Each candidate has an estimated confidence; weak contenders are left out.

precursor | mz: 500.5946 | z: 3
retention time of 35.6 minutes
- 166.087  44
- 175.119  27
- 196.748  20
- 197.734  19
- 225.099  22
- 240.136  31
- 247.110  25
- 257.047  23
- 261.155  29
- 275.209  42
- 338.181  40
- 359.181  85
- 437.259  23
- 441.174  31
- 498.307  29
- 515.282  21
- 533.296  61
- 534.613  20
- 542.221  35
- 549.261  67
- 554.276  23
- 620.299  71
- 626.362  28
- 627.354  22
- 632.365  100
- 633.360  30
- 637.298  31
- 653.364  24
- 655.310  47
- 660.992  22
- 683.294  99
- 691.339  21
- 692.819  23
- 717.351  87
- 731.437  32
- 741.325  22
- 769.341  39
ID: SSHETLNVVEEKK (prob. 0.99)
Modifications: none; Elemental formula: C63H106N18O24; Mass error: -0.5 ppm; Bond coverage: 7 of 12; Measured neutral mass: 1498.762 Da
Annotated peaks:
ion	m/z
y5	632.365
y4	533.296
b6	655.310
y2	275.209
b7	769.341
b5	542.221
y6	731.437
b4	441.174
b6-H2O	637.298
y4-H2O	515.282

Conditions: In terms of species, the sample is from Mus musculus. The protein sample was treated with trypsin for digestion. The peptide ions were fragmented by HCD; the mass spectrometer was Orbitrap Exploris 480.